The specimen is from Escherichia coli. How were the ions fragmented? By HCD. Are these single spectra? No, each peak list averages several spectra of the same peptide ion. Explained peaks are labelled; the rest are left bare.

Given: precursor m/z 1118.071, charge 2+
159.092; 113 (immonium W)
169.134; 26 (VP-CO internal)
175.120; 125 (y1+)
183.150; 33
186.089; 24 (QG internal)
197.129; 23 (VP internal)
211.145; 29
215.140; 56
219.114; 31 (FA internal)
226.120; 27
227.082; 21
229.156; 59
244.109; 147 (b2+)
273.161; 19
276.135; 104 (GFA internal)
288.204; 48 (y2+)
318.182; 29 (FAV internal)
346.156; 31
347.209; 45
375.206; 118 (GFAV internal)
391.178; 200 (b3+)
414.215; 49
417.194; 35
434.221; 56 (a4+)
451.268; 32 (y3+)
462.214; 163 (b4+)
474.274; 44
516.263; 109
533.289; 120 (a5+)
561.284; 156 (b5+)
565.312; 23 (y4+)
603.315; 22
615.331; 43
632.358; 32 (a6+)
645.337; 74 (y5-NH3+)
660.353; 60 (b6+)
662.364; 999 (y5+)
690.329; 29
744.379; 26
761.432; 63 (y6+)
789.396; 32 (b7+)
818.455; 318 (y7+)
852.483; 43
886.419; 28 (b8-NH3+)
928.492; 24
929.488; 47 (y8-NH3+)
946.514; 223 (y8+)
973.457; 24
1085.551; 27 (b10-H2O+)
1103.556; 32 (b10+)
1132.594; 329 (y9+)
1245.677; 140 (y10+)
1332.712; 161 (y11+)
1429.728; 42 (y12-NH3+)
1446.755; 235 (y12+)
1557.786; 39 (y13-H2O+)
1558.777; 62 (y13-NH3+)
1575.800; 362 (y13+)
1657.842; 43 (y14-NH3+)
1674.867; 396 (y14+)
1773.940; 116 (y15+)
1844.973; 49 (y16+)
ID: WGFAVVENSLWQGVPNYLR
Assignment confidence: confident
Runners-up: nothing close
Modified residues: none | Matched intensity: 88% | Order not fixed by the main ion series: W1-G2